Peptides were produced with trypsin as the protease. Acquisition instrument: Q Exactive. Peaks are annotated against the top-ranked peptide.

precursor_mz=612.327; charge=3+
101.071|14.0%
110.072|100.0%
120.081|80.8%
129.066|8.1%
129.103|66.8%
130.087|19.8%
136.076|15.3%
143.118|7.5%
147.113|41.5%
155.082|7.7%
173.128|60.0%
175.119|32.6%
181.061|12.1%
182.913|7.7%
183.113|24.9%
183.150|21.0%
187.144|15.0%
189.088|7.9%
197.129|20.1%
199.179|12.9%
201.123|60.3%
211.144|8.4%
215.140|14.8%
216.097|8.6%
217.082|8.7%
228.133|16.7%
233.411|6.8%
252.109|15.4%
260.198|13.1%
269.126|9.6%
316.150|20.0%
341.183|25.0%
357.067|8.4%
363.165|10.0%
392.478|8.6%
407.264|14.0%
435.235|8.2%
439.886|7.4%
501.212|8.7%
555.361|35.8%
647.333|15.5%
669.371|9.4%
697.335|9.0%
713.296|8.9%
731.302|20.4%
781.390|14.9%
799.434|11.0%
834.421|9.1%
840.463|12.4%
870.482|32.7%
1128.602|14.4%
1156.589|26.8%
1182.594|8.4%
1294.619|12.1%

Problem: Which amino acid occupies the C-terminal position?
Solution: K, that is, lysine.

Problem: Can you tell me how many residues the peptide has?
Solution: It contains 16 residues.

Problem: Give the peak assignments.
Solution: y1 (147.113); y2 (260.198); y3 (407.264); y7 (870.482); y10 (1156.589); y11++ (647.333); b2 (201.123); b3 (316.150); y1-H2O (129.103); y1-NH3 (130.087); b2-H2O (183.113); a2 (173.128); internal TS (189.088); internal NT (216.097); internal HN (252.109); internal SQF (363.165); imm Q (101.071); imm H (110.072); imm F (120.081)

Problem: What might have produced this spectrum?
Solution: ISDLIHNTAFTSQFIK
Probability: 0.99

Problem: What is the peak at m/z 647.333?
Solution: The ion observed at m/z 647.333 is y11++. It represents the last 11 residues (HNTAFTSQFIK), charge 2+.